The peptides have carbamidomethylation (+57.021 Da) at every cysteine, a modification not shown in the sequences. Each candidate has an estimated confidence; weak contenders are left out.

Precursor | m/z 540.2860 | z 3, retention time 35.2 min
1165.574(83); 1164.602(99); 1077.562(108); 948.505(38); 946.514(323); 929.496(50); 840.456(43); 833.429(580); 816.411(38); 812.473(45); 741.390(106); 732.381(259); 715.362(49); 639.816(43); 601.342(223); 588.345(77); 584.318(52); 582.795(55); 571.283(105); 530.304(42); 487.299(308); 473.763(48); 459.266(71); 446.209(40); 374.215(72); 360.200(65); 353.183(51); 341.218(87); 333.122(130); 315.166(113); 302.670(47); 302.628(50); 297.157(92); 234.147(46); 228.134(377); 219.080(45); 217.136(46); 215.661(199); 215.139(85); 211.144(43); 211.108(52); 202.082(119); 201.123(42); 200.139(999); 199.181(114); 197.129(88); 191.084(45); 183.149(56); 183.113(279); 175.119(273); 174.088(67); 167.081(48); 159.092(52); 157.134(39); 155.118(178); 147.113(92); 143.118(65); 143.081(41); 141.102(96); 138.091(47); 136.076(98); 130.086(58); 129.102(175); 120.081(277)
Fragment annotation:
174.088,internal NS-CO
175.119,y1
191.084,internal SM-CO
197.129,internal LT-H2O
200.139,a2
202.082,internal NS
211.108,b2-NH3
215.139,internal LT
219.080,internal SM
228.134,b2
297.157,internal INS-H2O
315.166,internal INS
333.122,internal NSM
341.218,b3
446.209,internal INSM
473.763,y8++
487.299,y4
582.795,y10++
584.318,y5-NH3
601.342,y5
639.816,y11++
715.362,y6-NH3
732.381,y6
816.411,y7-NH3
833.429,y7
929.496,y8-NH3
946.514,y8
1077.562,y9
Possible sequences:
* NLINSMLTMNPSKR	secure
Modified residues: none
Chemical formula: C67H119N21O21S2
Error: +1.9 ppm
Intensity explained: 61%
Bonds covered: 10 of 13
From protein: calcium/calmodulin-dependent protein kinase (A0A068Y1E8)
Measured neutral mass: 1617.836 Da

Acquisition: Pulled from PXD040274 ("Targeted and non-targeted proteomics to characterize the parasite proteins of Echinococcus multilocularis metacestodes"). The origin of the sample is Echinococcus multilocularis. Experimental condition: material: metacestode vesicle tissue; method: nanoLC C18, Q Exactive, data-dependent label-free. Cleaved with trypsin. Peptides were fragmented with HCD.